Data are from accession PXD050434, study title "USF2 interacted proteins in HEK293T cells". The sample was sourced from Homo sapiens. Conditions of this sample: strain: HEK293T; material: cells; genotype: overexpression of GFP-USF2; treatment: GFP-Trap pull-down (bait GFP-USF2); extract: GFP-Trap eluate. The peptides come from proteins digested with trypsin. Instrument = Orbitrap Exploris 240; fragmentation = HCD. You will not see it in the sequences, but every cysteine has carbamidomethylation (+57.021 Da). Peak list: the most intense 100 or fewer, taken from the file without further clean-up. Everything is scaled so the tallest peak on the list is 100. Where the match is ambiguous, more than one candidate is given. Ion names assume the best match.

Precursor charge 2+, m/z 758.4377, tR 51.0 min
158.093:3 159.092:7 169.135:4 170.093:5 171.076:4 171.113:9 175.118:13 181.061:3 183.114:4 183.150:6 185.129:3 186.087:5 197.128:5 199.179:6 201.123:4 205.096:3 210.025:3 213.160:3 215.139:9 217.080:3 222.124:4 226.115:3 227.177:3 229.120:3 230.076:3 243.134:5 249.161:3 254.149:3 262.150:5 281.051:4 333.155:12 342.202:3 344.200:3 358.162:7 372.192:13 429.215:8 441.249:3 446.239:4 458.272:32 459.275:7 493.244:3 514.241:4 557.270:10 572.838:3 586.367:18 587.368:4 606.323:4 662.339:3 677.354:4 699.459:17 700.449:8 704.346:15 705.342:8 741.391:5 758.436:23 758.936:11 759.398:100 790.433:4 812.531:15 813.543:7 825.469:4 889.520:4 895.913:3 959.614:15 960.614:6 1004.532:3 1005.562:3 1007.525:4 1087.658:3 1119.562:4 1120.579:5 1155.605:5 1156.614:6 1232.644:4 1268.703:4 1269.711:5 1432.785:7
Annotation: 175.118 -> y1 +R, 262.150 -> y2 +S, 458.272 -> y4 +PV, 586.367 -> y5 +K, 699.459 -> y6 +L, 812.531 -> y7 +L, 959.614 -> y8 +F, 1087.658 -> y9 +Q, 572.838 -> y10^2+ +G, 372.192 -> b3 +[Gln->pyro-Glu]-QLF, 429.215 -> b4 +G, 557.270 -> b5 +Q, 704.346 -> b6 +F, 158.093 -> y1-NH3, 441.249 -> y4-NH3, 197.128 -> a2, 344.200 -> a3, 758.436 -> p^2+, 186.087 -> internal-GQ, 199.179 -> internal-LL-CO, 205.096 -> internal-FG, 227.177 -> internal-LL, 333.155 -> internal-FGQ, 446.239 -> internal-LFGQ, 459.275 -> y4 M+1, 587.368 -> y5 M+1, 758.936 -> p^2+ M+1, 960.614 -> y8 M+1
What it could be:
1) [Gln->pyro-Glu]-QLFGQFLLKPVSR: 99%
Chemical formula: C73H114N18O17
Matched intensity: 46%
Protein match: Junctional cadherin 5-associated protein (JCAD, Q9P266)
Species: Homo sapiens
Observed mass: 1514.861 Da